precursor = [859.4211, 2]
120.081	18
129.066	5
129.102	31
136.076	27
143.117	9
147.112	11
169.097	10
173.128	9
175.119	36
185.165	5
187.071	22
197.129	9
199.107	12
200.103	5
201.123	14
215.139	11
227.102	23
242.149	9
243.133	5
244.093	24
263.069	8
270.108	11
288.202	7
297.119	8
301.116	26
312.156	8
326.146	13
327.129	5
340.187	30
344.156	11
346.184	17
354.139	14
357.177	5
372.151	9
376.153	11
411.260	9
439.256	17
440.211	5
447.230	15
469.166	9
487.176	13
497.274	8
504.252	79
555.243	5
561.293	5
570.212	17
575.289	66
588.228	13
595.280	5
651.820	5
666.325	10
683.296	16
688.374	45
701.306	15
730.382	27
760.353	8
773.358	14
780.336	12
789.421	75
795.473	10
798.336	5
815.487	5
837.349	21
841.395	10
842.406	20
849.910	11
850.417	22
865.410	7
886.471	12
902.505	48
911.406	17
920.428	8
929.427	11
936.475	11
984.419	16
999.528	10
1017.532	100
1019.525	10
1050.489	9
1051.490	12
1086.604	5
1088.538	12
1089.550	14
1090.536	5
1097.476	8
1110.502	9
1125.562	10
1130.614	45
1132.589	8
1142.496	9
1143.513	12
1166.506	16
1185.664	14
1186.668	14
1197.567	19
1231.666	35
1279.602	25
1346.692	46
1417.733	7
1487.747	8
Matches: {"GGEGADTLDLTLAGTGNR": "high, 99%"}
Molecular formula: C69H116N22O29
Theoretical neutral mass: 1716.8279 Da
Error: -0.1 ppm
Share of listed intensity explained: 54%
Precursor neutral mass: 1716.828 Da
Fragment annotation: int(GA) (129.07), y1 (175.12), int(GE) (187.07), int(TL-H2O) (197.13), int(TL) (215.14), int(LAG) (242.15), b3 (244.09), b4 (301.12), a5 (344.16), y3 (346.18), b5-H2O (354.14), b5 (372.15), y4 (447.23), b6-H2O (469.17), b6 (487.18), y5 (504.25), b7-H2O (570.21), y6 (575.29), b7 (588.23), b8-H2O (683.30), y7 (688.37), b8 (701.31), y8 (789.42), precursor-H2O²⁺ (850.42), y9 (902.51), b10-H2O (911.41), b10 (929.43), y10-H2O (999.53), y10 (1017.53), y11 (1130.61), y12 (1231.67), y13 (1346.69), y14 (1417.73)

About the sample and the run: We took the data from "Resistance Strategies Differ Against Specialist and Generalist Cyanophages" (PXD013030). Experimental condition: organism: Synechococcus; treatment: uninfected. Proteins were digested with trypsin. Instrument = Q Exactive; fragmentation = HCD.